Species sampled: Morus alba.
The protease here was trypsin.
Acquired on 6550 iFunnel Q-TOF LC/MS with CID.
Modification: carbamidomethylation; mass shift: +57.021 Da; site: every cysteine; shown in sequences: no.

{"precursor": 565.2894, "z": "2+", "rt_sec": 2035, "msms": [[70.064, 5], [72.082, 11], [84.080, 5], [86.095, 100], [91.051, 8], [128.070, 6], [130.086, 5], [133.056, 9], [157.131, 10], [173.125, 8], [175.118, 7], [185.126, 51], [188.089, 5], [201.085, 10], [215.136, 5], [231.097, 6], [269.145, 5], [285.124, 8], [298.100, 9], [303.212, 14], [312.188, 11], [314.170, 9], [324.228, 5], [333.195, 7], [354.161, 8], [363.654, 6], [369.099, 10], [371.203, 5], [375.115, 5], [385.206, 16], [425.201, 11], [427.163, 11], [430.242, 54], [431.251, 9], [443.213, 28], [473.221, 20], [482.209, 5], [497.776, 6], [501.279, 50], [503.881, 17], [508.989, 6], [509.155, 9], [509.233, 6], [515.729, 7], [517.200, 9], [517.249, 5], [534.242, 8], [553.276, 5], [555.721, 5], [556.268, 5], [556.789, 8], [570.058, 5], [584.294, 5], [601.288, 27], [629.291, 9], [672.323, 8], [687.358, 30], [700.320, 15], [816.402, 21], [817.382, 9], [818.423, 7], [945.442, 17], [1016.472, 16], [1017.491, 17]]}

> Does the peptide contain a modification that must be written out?
None.

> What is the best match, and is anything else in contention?
1. IAEEWAPASR - 99%

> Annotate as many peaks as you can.
70.064 → P immonium
86.095 → L/I immonium
157.131 → a2
175.118 → y1
185.126 → b2
201.085 → AE internal
314.170 → b3
425.201 → b4-H2O
430.242 → y4
443.213 → b4
473.221 → y8(2+)
501.279 → y5
629.291 → b5
687.358 → y6
700.320 → b6
816.402 → y7
945.442 → y8
1016.472 → y9

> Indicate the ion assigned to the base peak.
m/z: 86.095 | Ion: L/I immonium | Description: the immonium ion of leucine or isoleucine

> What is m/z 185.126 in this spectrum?
m/z 185.126, ion b2, the first 2 residues (IA), charge 1+.

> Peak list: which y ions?
y1, y4, y5, y6, y7, y8 and y9.